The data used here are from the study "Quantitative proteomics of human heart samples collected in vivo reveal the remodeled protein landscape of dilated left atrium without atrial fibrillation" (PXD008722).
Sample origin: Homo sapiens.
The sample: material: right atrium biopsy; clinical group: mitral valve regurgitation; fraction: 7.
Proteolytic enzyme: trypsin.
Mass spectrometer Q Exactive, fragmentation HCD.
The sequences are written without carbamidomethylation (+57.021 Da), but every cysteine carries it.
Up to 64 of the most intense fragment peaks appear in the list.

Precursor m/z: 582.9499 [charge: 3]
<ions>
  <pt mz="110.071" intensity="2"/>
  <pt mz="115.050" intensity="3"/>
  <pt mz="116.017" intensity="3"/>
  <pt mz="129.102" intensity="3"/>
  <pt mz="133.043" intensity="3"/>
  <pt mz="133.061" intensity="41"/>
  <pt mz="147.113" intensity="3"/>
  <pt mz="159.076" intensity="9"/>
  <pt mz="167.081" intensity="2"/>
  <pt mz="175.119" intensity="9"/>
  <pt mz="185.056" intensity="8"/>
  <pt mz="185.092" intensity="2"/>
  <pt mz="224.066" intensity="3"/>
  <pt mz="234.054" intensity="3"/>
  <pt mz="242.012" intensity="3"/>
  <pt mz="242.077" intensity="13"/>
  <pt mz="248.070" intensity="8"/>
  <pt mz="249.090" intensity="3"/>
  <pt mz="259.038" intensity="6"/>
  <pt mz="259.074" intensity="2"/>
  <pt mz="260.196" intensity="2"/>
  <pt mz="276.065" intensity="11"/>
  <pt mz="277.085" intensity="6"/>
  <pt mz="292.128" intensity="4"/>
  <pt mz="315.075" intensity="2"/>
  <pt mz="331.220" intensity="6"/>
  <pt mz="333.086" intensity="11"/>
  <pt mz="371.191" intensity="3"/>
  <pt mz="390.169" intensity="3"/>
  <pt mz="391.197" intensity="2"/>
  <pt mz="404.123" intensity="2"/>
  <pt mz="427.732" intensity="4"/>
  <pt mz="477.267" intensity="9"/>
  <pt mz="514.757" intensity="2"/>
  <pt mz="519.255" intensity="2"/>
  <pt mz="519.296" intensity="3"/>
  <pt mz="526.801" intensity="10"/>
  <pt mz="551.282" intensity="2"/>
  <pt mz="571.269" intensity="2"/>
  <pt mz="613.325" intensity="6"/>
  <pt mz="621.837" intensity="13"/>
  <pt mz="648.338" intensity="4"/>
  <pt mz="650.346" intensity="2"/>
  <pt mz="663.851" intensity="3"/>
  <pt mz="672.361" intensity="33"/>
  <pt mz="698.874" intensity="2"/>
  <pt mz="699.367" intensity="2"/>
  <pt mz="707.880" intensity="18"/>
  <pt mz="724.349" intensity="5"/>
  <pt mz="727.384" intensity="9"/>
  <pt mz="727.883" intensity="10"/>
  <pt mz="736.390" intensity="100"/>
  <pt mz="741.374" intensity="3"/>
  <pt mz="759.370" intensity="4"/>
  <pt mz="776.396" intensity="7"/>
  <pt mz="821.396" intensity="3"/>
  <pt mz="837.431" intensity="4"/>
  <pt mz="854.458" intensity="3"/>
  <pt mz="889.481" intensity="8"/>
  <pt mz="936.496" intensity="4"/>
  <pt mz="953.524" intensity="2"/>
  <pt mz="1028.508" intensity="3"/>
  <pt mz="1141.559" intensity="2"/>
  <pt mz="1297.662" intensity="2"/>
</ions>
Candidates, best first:
  DCGATW[Trp->Kynurenin]VVLGHSERR, 90%
PTMs: oxidation to kynurenine on W6; Backbone bonds with an ion: 10 of 14; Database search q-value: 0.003; Measured neutral mass: 1745.828 Da; Residues whose order the peaks leave open: D1-C2, G10-E13
Marked peaks: H immonium = 110.07; C(cam) immonium = 133.04; y1 = 175.12; a2 = 248.07; b2 = 276.07; TW[Trp->Kynurenin] internal = 292.13; b3-H2O = 315.08; y2 = 331.22; b3 = 333.09; y6²⁺ = 371.19; TW[Trp->Kynurenin]V internal = 391.20; b4 = 404.12; y7²⁺ = 427.73; y8²⁺ = 477.27; y9²⁺ = 526.80; y10-NH3²⁺ = 613.33; y10²⁺ = 621.84; y11-NH3²⁺ = 663.85; y11²⁺ = 672.36; y12-H2O²⁺ = 698.87; y12-NH3²⁺ = 699.37; y12²⁺ = 707.88; y6-NH3 = 724.35; y13-H2O²⁺ = 727.38; y13-NH3²⁺ = 727.88; y13²⁺ = 736.39; y6 = 741.37; y7-NH3 = 837.43; y7 = 854.46; y8-NH3 = 936.50; y8 = 953.52